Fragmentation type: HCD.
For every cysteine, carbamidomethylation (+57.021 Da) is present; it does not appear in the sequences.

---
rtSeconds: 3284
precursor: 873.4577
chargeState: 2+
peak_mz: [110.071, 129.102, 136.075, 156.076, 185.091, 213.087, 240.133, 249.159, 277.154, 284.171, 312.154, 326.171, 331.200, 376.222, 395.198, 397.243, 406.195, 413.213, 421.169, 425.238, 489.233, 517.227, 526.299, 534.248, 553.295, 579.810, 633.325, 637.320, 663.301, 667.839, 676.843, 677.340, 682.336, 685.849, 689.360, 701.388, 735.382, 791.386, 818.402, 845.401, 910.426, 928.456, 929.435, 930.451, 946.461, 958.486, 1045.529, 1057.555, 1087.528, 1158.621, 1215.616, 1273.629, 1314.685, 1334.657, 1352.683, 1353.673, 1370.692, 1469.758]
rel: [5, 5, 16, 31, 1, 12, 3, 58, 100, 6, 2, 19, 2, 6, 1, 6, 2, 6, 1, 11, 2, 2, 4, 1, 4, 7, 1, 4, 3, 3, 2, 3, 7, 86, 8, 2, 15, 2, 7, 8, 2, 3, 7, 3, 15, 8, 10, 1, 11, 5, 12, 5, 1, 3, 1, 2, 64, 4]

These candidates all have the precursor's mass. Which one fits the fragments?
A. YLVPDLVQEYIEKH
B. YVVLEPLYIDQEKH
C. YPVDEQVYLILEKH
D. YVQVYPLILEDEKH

Final answer: A, YLVPDLVQEYIEKH.

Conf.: 0.99
Assigned peaks: 110.071 immonium H | 136.075 immonium Y | 156.076 y1+ | 185.091 int. PD-CO | 213.087 int. PD | 249.159 a2+ | 277.154 b2+ | 284.171 y2+ | 312.154 int. VPD | 326.171 int. PDL | 376.222 b3+ | 395.198 y3-H2O+ | 406.195 int. EYI | 413.213 y3+ | 421.169 int. QEY | 425.238 int. LVPD | 526.299 y4+ | 553.295 int. PDLVQ | 579.810 y9++ | 637.320 y10++ | 676.843 y11-H2O++ | 677.340 y11-NH3++ | 682.336 int. PDLVQE | 685.849 y11++ | 689.360 y5+ | 701.388 b6+ | 735.382 y12++ | 818.402 y6+ | 928.456 y7-H2O+ | 929.435 y7-NH3+ | 946.461 y7+ | 1045.529 y8+ | 1057.555 b9+ | 1158.621 y9+ | 1273.629 y10+ | 1352.683 y11-H2O+ | 1353.673 y11-NH3+ | 1370.692 y11+ | 1469.758 y12+